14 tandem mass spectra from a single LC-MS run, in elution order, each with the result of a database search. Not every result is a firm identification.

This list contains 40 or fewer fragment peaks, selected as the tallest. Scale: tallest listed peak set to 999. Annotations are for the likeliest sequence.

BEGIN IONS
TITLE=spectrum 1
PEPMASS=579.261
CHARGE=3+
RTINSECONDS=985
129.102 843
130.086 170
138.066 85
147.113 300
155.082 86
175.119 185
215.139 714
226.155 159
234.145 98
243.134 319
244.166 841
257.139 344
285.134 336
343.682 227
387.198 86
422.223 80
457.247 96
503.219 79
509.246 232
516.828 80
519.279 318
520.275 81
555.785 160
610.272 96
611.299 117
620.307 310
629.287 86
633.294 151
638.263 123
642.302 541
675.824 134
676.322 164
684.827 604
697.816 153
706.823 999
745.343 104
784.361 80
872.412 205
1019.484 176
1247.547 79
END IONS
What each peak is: 129.102 y1-H2O; 215.139 a2; 243.134 b2; 147.113 y1; 130.086 y1-NH3; 1247.547 b10
Best match: ELEPEMEFEIEPDK via the M+1 peak
How sure: doubtful, 35%
Competing matches: IQNTGDYYDLYGGEK - doubtful, 5%

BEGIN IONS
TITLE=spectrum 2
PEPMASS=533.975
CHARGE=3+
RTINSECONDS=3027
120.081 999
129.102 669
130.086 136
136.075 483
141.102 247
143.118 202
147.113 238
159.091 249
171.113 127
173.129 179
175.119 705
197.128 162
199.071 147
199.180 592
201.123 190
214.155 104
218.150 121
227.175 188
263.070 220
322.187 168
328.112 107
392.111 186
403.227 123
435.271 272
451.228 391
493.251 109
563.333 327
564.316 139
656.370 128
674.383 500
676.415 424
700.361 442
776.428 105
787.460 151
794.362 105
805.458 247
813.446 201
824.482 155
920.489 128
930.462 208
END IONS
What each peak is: 129.102 y1-H2O; 674.383 y7; 700.361 b6; 147.113 y1; 813.446 b7; 201.123 y2-NH3; 787.460 y8; 130.086 y1-NH3; 656.370 b12(2+); 403.227 y4; 218.150 y2
Best match: (+57.02)-KQSLGELIGTLNAAK
How sure: doubtful, 35%
Competing matches: KQSLGE(+57.02)LIGTLNAAK - doubtful, 5%; K(+57.02)QSLGELIGTLNAAK - doubtful, 5%

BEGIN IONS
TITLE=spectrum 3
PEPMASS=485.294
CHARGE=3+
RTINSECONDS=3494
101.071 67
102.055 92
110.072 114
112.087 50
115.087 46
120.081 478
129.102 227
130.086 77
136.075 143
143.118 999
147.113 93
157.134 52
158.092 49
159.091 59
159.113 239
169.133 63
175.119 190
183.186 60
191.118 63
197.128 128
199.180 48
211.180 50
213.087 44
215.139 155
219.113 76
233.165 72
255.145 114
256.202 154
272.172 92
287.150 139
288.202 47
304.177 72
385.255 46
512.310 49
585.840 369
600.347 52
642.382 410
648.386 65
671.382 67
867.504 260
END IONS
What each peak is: 143.118 a1; 120.081 F immonium; 642.382 y11(2+); 585.840 y10(2+); 867.504 y8; 175.119 y1; 256.202 a2; 197.128 internal PV; 255.145 y2-NH3; 272.172 y2; 304.177 internal FR; 671.382 y6; 101.071 Q immonium; 169.133 internal PV-CO; 600.347 y5; 112.087 R-NH3 immonium; 512.310 y9(2+); 158.092 y1-NH3; 385.255 y3
Best match: (+57.02)-ILFRPVASQLPR
How sure: fairly confident, 90%
Theoretical neutral mass: 1452.8565 Da | Protein: Prohibitin 1 (PHB1, P35232) | Location: 94-105 | Residues the ladder does not order: P5-V6, S8-Q9

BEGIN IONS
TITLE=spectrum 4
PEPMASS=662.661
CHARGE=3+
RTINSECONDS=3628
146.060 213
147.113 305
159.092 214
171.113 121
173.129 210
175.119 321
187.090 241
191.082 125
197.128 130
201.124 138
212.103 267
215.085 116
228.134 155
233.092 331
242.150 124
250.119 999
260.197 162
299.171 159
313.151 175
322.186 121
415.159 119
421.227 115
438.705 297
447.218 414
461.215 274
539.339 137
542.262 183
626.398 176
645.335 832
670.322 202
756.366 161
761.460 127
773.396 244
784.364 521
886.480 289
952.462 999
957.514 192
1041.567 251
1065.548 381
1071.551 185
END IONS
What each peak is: 952.462 y8; 784.364 b7; 1065.548 y9; 175.119 y1; 461.215 b8(2+); 159.092 W immonium; 670.322 b6; 542.262 b5; 756.366 a7; 299.171 internal AVQ; 197.128 b2-CH4SO
Best match: M(+15.99)IE(-18.01)AVQNHIGSLNWGYR
How sure: doubtful, 35%

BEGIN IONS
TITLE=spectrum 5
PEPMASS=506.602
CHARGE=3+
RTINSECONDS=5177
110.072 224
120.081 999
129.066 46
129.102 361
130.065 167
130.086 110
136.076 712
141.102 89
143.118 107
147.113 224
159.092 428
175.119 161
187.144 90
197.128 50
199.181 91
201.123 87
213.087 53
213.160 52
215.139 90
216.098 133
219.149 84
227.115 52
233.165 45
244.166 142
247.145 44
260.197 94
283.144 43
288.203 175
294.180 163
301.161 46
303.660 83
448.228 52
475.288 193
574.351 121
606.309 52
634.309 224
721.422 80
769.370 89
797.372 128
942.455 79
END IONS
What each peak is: 120.081 F immonium; 136.076 Y immonium; 159.092 W immonium; 129.102 y1-H2O; 634.309 b4; 147.113 y1; 475.288 y4; 216.098 internal SQ; 797.372 b5; 574.351 y5; 130.086 y1-NH3; 260.197 y2; 219.149 internal FV-CO; 721.422 y6; 448.228 b3; 301.161 b2; 247.145 internal FV
Best match: (+57.02)-SRFWYFVSQLK
How sure: leaning, 65%

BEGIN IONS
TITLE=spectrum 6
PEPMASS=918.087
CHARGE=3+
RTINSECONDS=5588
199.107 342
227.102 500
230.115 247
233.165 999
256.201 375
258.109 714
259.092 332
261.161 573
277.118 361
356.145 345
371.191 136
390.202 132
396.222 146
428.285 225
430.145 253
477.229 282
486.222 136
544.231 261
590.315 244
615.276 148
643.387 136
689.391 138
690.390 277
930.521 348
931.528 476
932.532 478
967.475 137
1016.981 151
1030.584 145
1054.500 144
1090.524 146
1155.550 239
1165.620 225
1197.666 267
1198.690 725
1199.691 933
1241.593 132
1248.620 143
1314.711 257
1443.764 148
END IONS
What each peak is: 1016.981 y18(2+); 1090.524 y19(2+)
Best match: TDPEEFTYDYVDADRVSC(+57.02)IVSAAK via the M+1 peak
How sure: tentative, 60%

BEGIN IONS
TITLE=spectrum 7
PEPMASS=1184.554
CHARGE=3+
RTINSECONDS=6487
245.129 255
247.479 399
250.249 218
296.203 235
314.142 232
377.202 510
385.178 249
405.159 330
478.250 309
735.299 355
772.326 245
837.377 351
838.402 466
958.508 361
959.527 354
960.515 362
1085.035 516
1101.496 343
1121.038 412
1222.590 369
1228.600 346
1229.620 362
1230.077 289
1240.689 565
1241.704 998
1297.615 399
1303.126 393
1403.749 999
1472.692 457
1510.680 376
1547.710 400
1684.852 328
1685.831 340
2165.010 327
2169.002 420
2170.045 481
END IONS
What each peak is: 1085.035 y18(2+); 377.202 y3; 838.402 y7; 1472.692 y12; 735.299 internal PFC(+57.02)C(+57.02)AV; 1228.600 y10; 405.159 internal PFC(+57.02); 1684.852 y14; 478.250 y4
Best match: VNPFC(+57.02)C(+57.02)AVFSEAPNSWIVEDKYVC(+57.02)SLTTEK via the M+1 peak
How sure: tentative, 55%

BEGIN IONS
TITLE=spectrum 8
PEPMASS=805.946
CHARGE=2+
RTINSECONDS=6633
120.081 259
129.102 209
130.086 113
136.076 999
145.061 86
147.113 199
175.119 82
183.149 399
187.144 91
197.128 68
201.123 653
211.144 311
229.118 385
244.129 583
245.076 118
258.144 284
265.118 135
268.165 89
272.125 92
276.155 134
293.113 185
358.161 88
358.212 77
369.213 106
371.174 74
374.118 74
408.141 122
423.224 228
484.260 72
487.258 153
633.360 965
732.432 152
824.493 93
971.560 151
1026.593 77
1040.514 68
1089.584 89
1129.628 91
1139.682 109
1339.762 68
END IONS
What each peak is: 244.129 a2; 258.144 y2-H2O; 129.102 y1-H2O; 147.113 y1; 971.560 y8; 276.155 y2; 130.086 y1-NH3; 369.213 internal PLGT; 272.125 b2; 1129.628 y10; 268.165 internal PLG; 145.061 a1; 371.174 internal PLC(+57.02); 484.260 internal PLC(+57.02)I; 1339.762 y12
Best match: (+57.02)-DVPLGTPLC(+57.02)IIVEK
How sure: doubtful, 35%

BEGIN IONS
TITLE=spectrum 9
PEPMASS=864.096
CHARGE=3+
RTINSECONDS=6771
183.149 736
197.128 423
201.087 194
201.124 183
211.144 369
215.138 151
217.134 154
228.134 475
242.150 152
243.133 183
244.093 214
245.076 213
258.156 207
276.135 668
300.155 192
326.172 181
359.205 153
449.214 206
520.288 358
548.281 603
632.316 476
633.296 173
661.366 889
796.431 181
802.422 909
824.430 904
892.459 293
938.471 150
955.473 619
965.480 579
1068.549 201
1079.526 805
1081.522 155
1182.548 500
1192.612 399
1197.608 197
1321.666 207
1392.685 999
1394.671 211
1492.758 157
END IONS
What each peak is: no assignments
Best match: unassigned

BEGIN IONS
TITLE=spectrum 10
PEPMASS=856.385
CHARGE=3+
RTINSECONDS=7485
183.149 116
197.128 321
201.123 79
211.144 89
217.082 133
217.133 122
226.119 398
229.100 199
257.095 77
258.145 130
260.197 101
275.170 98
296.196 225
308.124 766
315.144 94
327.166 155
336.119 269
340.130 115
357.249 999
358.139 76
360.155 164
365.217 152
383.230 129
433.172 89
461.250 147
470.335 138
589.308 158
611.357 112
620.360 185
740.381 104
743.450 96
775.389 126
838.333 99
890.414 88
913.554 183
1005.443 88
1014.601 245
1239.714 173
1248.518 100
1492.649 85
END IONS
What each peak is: 308.124 a2; 336.119 b2; 296.196 internal PVV; 360.155 internal DPF; 589.308 y5; 461.250 y3; 258.145 y2-NH3; 383.230 internal PVVS; 775.389 y6; 1248.518 y10; 275.170 y2; 315.144 internal WGA; 433.172 b3; 890.414 y7; 1005.443 y8; 1492.649 y12
Best match: (+57.02)-DYPVVSIEDPFDQDDWGAWQK
How sure: leaning, 70%

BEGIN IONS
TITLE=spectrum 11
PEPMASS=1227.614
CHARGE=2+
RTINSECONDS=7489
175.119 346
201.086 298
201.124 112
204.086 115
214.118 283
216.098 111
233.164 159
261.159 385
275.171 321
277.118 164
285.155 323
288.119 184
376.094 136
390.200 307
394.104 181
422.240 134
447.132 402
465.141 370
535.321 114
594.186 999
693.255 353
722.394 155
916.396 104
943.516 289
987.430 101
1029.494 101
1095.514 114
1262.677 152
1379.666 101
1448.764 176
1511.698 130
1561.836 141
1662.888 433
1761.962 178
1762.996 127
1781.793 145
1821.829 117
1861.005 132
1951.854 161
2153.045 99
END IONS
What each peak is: 594.186 b5; 1662.888 y14; 447.132 b4-H2O; 261.159 internal LF; 465.141 b4; 693.255 b6; 275.171 y3; 201.086 internal AE; 943.516 y9; 288.119 internal SAE; 394.104 b3; 1761.962 y15; 1448.764 y12; 233.164 internal LF-CO; 1262.677 y11; 1561.836 y13; 376.094 b3-H2O; 422.240 y4; 1861.005 y16; 1511.698 b12; 535.321 y5; 201.124 y2-NH3
Best match: C(+39.99)YSAEVVTLWYRPPDVLFGAK
How sure: leaning, 70%

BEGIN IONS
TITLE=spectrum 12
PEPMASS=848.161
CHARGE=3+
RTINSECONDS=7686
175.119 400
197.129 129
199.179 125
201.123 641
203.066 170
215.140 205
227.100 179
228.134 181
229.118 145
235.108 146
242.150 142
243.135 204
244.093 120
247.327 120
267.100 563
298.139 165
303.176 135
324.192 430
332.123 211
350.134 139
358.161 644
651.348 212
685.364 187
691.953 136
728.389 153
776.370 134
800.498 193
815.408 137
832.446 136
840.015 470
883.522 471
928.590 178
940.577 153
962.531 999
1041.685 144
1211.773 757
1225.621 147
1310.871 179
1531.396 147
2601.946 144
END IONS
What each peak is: 1211.773 y12; 201.123 b2; 883.522 y18(2+); 840.015 y17(2+); 175.119 y1; 332.123 internal DSF-H2O; 800.498 y8; 228.134 internal AVG; 1310.871 y13; 928.590 y9; 298.139 b3-H2O; 1041.685 y10; 242.150 internal AAV; 350.134 internal DSF
Best match: SLDSFLLSPEAAVGLLKGTALVLAR via the M+1 peak
How sure: fairly confident, 90%
Theoretical neutral mass: 2540.4578 Da | Protein: Transportin-3 (TNPO3, Q9Y5L0) | Location: 547-571 | Residues the ladder does not order: S1-L2, D3-L7, P9-A12, G14-L15, G18-A24

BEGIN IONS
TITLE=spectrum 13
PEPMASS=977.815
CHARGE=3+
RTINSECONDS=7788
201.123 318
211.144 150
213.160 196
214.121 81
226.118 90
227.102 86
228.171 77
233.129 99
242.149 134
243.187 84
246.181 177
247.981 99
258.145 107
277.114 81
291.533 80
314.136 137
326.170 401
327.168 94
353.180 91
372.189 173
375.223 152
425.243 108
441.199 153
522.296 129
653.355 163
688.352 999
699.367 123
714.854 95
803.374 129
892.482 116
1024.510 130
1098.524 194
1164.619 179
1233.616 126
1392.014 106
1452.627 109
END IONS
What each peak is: 213.160 b2; 1098.524 b11; 1164.619 y9; 246.181 y2; 375.223 y3; 522.296 y4; 228.171 y2-H2O
Best match: LVNPC(+57.02)SGEGAIYLFNMC(+57.02)LQQLFEVK via the M+1 peak
How sure: fairly confident, 85%
Theoretical neutral mass: 2929.4176 Da | Protein: Ribonuclease H2 subunit B (RNASEH2B, Q5TBB1) | Location: 40-64 | Residues the ladder does not order: L1-V2, N3-I11, Y12-M16, C17-L21, V24-K25

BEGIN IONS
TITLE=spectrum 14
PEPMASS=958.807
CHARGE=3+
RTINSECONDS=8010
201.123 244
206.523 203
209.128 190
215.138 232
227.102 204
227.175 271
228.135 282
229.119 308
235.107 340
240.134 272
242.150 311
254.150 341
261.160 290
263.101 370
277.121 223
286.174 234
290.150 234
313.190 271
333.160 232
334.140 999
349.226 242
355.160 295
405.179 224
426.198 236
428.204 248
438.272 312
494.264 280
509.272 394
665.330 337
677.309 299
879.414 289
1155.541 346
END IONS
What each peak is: 334.140 b3; 263.101 b2; 1155.541 y9; 235.107 a2; 665.330 b6; 355.160 internal PEQ; 879.414 y7; 494.264 y4; 313.190 internal QAL; 426.198 internal PEQA; 290.150 internal FAA; 405.179 b4
Best match: DFAAFLLPEQALAC(+57.02)GLFEEQQAFEK via the M+2 peak
How sure: fairly confident, 90%
Theoretical neutral mass: 2871.3789 Da | Protein: GON-4-like protein (GON4L, Q3T8J9) | Location: 1688-1712 | Residues the ladder does not order: D1-F2, F5-L6, L7-L16, F17-E18, E19-Q21, A22-K25

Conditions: Species sampled: Homo sapiens. Recorded for this sample: strain: UM-UC-3; material: cultured cells; genotype: empty vector control; health: urothelial carcinoma; medium: DMEM GlutaMAX with 10% fetal calf serum. Protein cleavage by trypsin. The peptide ions were fragmented by HCD; the mass spectrometer was Q Exactive.